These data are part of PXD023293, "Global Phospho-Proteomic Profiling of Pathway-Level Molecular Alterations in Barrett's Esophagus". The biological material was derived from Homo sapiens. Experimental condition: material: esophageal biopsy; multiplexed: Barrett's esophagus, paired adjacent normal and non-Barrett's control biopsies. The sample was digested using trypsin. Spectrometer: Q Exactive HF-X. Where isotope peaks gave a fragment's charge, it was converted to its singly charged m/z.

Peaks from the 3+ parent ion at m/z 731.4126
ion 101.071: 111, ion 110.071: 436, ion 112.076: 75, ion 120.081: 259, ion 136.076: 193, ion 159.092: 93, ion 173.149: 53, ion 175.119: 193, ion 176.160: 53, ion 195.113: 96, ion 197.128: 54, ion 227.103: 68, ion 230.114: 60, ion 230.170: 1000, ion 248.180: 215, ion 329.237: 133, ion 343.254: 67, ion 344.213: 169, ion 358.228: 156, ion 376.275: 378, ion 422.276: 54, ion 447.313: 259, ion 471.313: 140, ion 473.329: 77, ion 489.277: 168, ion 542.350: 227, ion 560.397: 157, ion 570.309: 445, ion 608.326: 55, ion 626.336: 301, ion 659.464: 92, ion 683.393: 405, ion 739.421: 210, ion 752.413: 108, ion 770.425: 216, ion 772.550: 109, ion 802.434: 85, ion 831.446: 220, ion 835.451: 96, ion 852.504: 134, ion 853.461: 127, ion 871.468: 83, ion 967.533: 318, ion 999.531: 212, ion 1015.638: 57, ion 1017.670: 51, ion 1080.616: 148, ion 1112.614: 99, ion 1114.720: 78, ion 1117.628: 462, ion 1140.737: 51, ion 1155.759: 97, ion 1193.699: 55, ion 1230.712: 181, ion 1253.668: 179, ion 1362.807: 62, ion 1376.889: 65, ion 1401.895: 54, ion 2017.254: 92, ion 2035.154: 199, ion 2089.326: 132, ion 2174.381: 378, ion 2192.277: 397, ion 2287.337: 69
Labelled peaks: 175.119 y1, 489.277 y5, 626.336 y6, 739.421 y7, 852.504 y8, 967.533 y9, 1080.616 y10, 1193.699 y11, 344.213 b1, 570.309 b3, 683.393 b4, 770.425 b5, 871.468 b6, 999.531 b7, 1112.614 b8, 608.326 y6-H2O, 752.413 b5-H2O, 853.461 b6-H2O, 101.071 immonium Q, 110.071 immonium H, 230.170 cleaved tag
Possible sequences:
1. (tmt)-NPELSTQLIDIIHTAAAR: very strong, 99%
Mods: a TMT 6/10/11-plex tag on the N-terminus; Molecular formula: C93[13C]4H163N26[15N]O30; Calculated mass: 2191.2164 Da; Precursor error: -0.2 ppm; Bonds covered: 13 of 17; Protein's organism: Homo sapiens